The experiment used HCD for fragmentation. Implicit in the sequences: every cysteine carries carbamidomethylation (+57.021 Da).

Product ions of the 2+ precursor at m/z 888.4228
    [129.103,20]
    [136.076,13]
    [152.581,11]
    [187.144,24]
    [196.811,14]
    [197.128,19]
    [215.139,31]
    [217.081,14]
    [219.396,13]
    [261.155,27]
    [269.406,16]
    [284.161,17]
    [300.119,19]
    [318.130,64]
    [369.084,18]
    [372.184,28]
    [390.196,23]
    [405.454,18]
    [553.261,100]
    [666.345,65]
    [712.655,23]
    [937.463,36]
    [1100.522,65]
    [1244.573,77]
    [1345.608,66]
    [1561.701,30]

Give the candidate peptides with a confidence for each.
LTSETGSYDGVLYENK
Probability: 99%

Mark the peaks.
261.155 -> y2, 390.196 -> y3, 553.261 -> y4, 666.345 -> y5, 937.463 -> y8, 1100.522 -> y9, 1244.573 -> y11, 1561.701 -> y14, 215.139 -> b2, 129.103 -> y1-H2O, 372.184 -> y3-H2O, 197.128 -> b2-H2O, 284.161 -> b3-H2O, 187.144 -> a2, 217.081 -> int(SE), 300.119 -> int(TSE-H2O), 318.130 -> int(TSE), 136.076 -> Y immonium

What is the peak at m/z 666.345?
That peak, m/z 666.345, is y5: the last 5 residues (LYENK), charge 1+.